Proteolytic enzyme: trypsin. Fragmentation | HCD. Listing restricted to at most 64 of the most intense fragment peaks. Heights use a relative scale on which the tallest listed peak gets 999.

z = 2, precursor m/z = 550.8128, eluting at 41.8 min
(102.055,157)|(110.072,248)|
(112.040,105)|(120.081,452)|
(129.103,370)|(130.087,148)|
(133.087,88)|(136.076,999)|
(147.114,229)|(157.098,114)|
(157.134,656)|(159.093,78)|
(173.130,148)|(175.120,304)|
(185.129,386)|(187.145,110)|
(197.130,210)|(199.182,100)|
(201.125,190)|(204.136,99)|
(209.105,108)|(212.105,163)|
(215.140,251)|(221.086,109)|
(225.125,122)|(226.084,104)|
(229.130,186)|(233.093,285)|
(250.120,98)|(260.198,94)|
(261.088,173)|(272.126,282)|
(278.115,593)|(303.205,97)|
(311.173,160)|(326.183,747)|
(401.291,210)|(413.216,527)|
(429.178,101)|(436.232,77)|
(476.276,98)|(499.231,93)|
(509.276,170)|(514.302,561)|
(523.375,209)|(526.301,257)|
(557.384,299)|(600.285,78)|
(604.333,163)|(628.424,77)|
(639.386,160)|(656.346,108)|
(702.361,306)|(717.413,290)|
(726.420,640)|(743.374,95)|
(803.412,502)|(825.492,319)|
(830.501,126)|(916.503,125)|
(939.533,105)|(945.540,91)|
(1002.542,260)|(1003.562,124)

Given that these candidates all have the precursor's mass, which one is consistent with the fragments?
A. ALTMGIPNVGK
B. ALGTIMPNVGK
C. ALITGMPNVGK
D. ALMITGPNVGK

ALITGMPNVGK, option C.

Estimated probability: 99%
Ions assigned:
129.103 y1-H2O
130.087 y1-NH3
147.114 y1
157.134 a2
185.129 b2
204.136 y2
303.205 y3
311.173 int(PNV)
514.302 y5
702.361 y7
803.412 y8
916.503 y9